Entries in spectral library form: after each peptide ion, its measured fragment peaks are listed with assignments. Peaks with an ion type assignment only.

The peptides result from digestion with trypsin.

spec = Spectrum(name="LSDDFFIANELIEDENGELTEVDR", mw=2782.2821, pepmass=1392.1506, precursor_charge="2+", peak_mz=np.array([120.08, 175.12, 290.15, 389.21, 431.18, 518.26, 523.25, 550.25, 560.24, 578.25, 619.30, 697.32, 707.30, 725.31, 732.39, 838.39, 861.42, 918.46, 1032.50, 1134.50, 1143.53, 1152.53, 1161.54, 1276.56, 1387.61, 1405.61, 1518.70, 1631.77, 1760.83, 1874.88]), height=np.array([18, 27, 17, 16, 22, 15, 15, 16, 14, 26, 39, 21, 26, 52, 28, 18, 17, 24, 38, 16, 13, 29, 53, 61, 18, 100, 72, 41, 22, 27]), ann=["Imm-F", "y1+", "y2+", "y3+", "b4+", "y4+", "internal DFFI", "a5+", "b5-H2O+", "b5+", "y5+", "a6+", "b6-H2O+", "b6+", "y6+", "b7+", "y7+", "y8+", "y9+", "b10-H2O+", "y10-H2O+", "b10+", "y10+", "y11+", "y12-H2O+", "y12+", "y13+", "y14+", "y15+", "y16+"])
Match confidence: 99%

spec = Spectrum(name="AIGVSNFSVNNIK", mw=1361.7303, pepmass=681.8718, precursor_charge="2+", peak_mz=np.array([120.08, 129.10, 143.12, 147.11, 171.11, 185.13, 202.08, 242.15, 260.20, 301.15, 349.15, 374.24, 471.26, 488.28, 587.35, 674.38, 821.45, 918.46, 935.49, 1005.50, 1022.53, 1121.60, 1160.59, 1178.61]), height=np.array([12, 66, 2, 12, 4, 36, 8, 63, 5, 2, 5, 8, 8, 29, 13, 50, 33, 6, 26, 14, 100, 8, 8, 57]), ann=["Imm-F", "y1-H2O+", "internal IG-CO", "y1+", "internal IG", "b2+", "internal SN", "b3+", "y2+", "internal VSN", "internal SNF", "y3+", "y4-NH3+", "y4+", "y5+", "y6+", "y7+", "y8-NH3+", "y8+", "y9-NH3+", "y9+", "y10+", "y11-H2O+", "y11+"])
Match confidence: 99%

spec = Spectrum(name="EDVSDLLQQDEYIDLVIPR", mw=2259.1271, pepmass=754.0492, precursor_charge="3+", peak_mz=np.array([136.08, 175.12, 187.11, 217.08, 242.15, 245.08, 255.15, 272.17, 316.15, 326.13, 344.14, 385.26, 413.17, 429.24, 546.20, 641.28, 659.29, 712.44, 772.37, 825.52, 988.59, 1117.63, 1232.65, 1360.72]), height=np.array([57, 12, 3, 5, 4, 18, 8, 36, 9, 9, 3, 33, 4, 4, 7, 11, 18, 100, 10, 45, 26, 11, 20, 11]), ann=["Imm-Y", "y1+", "internal VS", "a2+", "internal LQ", "b2+", "y2-NH3+", "y2+", "a3+", "b3-H2O+", "b3+", "y3+", "b4-H2O+", "internal SDLL", "b5+", "b6-H2O+", "b6+", "y6+", "b7+", "y7+", "y8+", "y9+", "y10+", "y11+"])
Match confidence: 99%